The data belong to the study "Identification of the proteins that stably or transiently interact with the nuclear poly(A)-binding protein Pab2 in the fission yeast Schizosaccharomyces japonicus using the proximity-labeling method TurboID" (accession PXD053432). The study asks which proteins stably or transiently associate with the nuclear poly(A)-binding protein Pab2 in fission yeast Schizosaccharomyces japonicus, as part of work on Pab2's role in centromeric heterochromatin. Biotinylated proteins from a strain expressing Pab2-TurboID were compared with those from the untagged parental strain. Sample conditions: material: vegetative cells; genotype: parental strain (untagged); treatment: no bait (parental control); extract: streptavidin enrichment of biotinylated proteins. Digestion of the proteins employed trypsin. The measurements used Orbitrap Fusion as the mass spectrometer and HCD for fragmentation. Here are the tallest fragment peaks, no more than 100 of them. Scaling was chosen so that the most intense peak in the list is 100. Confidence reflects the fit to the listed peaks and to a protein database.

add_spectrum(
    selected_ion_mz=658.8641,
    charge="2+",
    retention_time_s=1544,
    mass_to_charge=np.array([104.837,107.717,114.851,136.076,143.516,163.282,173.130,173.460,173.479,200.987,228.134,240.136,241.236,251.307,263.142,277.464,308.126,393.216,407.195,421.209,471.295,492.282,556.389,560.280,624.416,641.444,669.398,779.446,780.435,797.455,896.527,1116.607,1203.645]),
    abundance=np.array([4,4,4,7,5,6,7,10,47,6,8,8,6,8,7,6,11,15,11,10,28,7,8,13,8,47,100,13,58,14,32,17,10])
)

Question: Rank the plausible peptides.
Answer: LSGYVQPTPVQK
P(correct): 99%
Other contenders: none

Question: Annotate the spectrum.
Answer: Y immonium (136.076); a2 (173.130); int(VQ) (228.134); b3-H2O (240.136); int(YV) (263.142); int(SGY) (308.126); a4 (393.216); int(SGYV) (407.195); b4 (421.209); y4 (471.295); y6 (669.398); y7-H2O (779.446); y7-NH3 (780.435); y7 (797.455); y8 (896.527); y10 (1116.607); y11 (1203.645)

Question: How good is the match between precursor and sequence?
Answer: The deviation from the calculated m/z of 658.8641 is 0.0 ppm.

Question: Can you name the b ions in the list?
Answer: b4.

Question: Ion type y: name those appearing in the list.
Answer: y4, y6, y7, y8, y10 and y11.

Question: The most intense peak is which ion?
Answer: The peak at m/z 669.398 is assigned to y6, which represents the last 6 residues (PTPVQK), charge 1+.